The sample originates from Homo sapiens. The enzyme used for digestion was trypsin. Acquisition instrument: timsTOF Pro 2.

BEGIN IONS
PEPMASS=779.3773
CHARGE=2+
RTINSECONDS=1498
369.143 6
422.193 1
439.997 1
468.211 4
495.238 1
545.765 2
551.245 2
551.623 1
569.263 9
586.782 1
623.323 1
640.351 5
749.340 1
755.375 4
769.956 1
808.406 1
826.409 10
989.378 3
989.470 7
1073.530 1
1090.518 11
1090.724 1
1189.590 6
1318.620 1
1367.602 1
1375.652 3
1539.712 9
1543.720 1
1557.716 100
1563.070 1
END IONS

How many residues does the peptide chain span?
14 residues long.

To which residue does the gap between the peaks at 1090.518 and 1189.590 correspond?
The two peaks differ by 99.072; this matches valine (V), residue mass 99.068.

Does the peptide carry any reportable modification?
Yes, it has cyclisation to pyroglutamate on the N-terminus.

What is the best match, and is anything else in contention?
{"[Gln->pyro-Glu]-QAGEVTYADAHKER": "90%"}

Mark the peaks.
369.14	b4
468.21	b5
495.24	y8 2+
545.77	y9 2+
551.25	b6-H2O
569.26	b6
586.78	y10-NH3 2+
623.32	y5-NH3
640.35	y5
755.38	y6
808.41	y7-H2O
826.41	y7
989.47	y8
1090.52	y9
1189.59	y10
1318.62	y11
1375.65	y12
1557.72	prec

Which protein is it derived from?
Serine/arginine-rich splicing factor 6 (SRSF6, Q13247), residues 132 to 145.

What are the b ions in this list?
b4, b5 and b6.